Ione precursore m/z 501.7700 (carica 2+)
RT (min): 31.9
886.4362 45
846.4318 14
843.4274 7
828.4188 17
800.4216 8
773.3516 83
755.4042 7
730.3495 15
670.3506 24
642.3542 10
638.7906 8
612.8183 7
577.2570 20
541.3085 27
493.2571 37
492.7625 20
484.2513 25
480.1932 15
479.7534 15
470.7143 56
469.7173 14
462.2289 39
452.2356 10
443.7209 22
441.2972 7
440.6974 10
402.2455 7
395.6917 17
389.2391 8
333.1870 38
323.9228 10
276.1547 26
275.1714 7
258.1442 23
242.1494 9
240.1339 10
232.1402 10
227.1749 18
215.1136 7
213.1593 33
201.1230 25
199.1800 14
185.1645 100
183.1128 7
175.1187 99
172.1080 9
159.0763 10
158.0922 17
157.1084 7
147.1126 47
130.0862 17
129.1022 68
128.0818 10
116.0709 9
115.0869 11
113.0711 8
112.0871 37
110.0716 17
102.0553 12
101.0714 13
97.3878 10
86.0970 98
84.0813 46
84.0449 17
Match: VLGRDETGR
Estimated probability: 99%
Calculated monoisotopic mass: 1001.5254 Da
Mass error: +0.0 ppm
Bond coverage: 7 of 8
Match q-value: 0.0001
From protein: Tenascin-X (TNXB, P22105)
Location: 968-976
Protein's organism: Homo sapiens
Neutral mass: 1001.525 Da
Ion assignments:
84.04  immonium E-H2O
86.10  immonium L/I
102.06  immonium E
112.09  immonium R-NH3
157.11  y1-H2O
158.09  y1-NH3
159.08  int(TG)
175.12  y1
185.16  a2
213.16  b2
215.11  y2-NH3
232.14  y2
333.19  y3
395.69  y7++
443.72  y8-NH3++
452.24  y8++
462.23  y4
492.76  precursor-H2O++
493.26  precursor-NH3++
541.31  b5
577.26  y5
642.35  a6
670.35  b6
773.35  y7-NH3
800.42  a8
828.42  b8
886.44  y8-NH3

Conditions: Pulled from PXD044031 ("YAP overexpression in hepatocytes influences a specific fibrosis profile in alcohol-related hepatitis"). The specimen is from Homo sapiens. The sample: material: liver tissue; extract: insoluble fraction (RIPA pellet re-extraction). Proteolysis was carried out with trypsin. MS2 spectra: HCD, acquired on Q Exactive Plus.